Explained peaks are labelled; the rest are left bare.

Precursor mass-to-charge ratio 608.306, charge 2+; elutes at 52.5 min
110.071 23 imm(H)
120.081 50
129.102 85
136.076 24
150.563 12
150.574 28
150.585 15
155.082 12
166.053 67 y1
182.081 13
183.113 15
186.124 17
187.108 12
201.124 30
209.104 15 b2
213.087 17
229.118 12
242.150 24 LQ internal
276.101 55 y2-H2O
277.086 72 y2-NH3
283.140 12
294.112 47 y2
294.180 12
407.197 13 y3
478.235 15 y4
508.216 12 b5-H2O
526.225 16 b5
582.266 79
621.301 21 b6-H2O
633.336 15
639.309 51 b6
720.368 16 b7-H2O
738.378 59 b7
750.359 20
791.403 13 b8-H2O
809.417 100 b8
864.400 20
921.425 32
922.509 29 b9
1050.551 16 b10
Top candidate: AHDTTLVALQM[Oxidation]
Probability: 99%
Formula: C51H86N14O18S | Precursor neutral mass: 1214.597 Da | Stretches of unproven order: A1-H2, D3-T5

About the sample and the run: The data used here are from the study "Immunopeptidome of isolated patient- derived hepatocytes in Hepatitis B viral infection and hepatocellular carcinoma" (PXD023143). The sample analysed here came from Homo sapiens. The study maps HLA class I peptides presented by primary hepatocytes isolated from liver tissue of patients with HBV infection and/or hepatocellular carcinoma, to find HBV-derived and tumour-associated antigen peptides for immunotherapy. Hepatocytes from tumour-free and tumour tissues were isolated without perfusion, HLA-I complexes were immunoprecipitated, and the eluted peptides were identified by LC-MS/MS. Sample details: extract: HLA-I bound peptides (immunoprecipitation). A protease was not used on the sample before the peptides were measured. Mass spectrometer: Orbitrap Fusion Lumos. Fragmentation method: HCD.